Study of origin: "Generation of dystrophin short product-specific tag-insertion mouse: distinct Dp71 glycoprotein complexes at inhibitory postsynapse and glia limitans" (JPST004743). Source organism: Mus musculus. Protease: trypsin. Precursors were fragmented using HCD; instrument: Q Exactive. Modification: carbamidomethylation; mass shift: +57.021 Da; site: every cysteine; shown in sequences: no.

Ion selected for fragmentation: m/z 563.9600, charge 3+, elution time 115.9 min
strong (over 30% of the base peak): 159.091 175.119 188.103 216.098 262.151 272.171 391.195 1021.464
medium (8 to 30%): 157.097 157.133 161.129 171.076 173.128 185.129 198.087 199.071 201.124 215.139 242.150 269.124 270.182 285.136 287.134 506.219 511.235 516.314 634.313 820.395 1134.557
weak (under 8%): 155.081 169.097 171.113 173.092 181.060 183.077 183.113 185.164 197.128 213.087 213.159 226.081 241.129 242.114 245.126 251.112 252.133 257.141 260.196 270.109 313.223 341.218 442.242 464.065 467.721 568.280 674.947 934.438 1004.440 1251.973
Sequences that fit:
1. NTALGVISNWKDESR [0.99]
Elemental formula: C72H116N22O25
Mass error: +5.9 ppm
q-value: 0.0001
Measured neutral mass: 1688.858 Da
Marked peaks:
- internal TA-H2O, 155.081
- internal GV, 157.097
- internal AL-CO, 157.133
- imm(W), 159.091
- internal LG, 171.113
- internal TA, 173.092
- internal IS-CO, 173.128
- y1, 175.119
- internal IS-H2O, 183.113
- internal AL, 185.129
- internal VI-CO, 185.164
- a2, 188.103
- b2-H2O, 198.087
- b2-NH3, 199.071
- internal IS, 201.124
- internal VI, 213.159
- b2, 216.098
- internal ALG, 242.150
- y2-NH3, 245.126
- y2, 262.151
- b3-H2O, 269.124
- b3-NH3, 270.109
- internal LGV, 270.182
- b3, 287.134
- internal ALGV, 341.218
- y3, 391.195
- y7²⁺, 467.721
- y4, 506.219
- y8²⁺, 511.235
- y5, 634.313
- y6, 820.395
- y7, 934.438
- y8-NH3, 1004.440
- y8, 1021.464
- y9, 1134.557